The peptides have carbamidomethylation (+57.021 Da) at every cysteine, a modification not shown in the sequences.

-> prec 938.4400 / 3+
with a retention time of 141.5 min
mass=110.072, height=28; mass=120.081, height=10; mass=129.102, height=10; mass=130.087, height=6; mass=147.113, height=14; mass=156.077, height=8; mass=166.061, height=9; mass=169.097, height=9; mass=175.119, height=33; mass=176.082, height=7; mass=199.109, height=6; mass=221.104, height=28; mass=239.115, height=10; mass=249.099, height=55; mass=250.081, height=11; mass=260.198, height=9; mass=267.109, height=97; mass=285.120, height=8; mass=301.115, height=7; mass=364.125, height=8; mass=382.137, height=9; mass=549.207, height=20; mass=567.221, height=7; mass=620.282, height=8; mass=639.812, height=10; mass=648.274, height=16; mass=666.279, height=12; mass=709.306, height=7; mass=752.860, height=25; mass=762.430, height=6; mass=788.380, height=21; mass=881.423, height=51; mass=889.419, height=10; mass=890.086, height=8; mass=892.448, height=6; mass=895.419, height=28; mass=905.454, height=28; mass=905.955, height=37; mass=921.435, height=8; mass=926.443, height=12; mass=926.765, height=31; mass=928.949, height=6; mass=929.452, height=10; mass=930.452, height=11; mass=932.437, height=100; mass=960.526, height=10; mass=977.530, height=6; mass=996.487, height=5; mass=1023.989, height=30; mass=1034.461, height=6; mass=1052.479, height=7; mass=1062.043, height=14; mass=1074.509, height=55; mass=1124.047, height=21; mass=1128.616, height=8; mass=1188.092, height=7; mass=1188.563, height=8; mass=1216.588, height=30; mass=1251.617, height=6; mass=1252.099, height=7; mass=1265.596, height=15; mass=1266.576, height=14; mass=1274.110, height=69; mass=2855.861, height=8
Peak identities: 175.119 (y1); 709.306 (y6); 921.435 (y8); 639.812 (y11^2); 752.860 (y13^2); 788.380 (y14^2); 881.423 (y15^2); 1023.989 (y18^2); 1074.509 (y19^2); 1124.047 (y20^2); 1188.092 (y21^2); 1216.588 (y22^2); 1274.110 (y23^2); 895.419 (y24^3); 267.109 (b2); 382.137 (b3); 567.221 (b5); 666.279 (b6); 1052.479 (b10); 1265.596 (y23-17^2); 249.099 (b2-18); 364.125 (b3-18); 549.207 (b5-18); 648.274 (b6-18); 1034.461 (b10-18); 239.115 (a2); 932.437 (p-18^3); 169.097 (internal AP); 301.115 (internal N[Deamidated]GQ); 110.072 (imm H)
Proposed sequence: EHN[Deamidated]GQVTGIDWAPESNRIVTCGTDR
Confidence: almost certain
Alternative assignments: none close
Molecular formula: C116H181N37O43S | Matched intensity: 68% | Bond coverage: 14 of 24 | Source protein: Actin-related protein 2/3 complex subunit 1B (ARPC1B, O15143) | Observed mass: 2812.298 Da | Stretches of unproven order: G8-D10, P13-E14, S15-R17, I18-V19, T20-D24

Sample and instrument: Organism(s): Homo sapiens. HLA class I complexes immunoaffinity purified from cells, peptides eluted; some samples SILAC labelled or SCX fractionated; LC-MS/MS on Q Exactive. Sample details: material: cells; extract: HLA class I bound peptides (immunoprecipitation); fraction: SCX fraction 2. MS2 fragmentation method: HCD.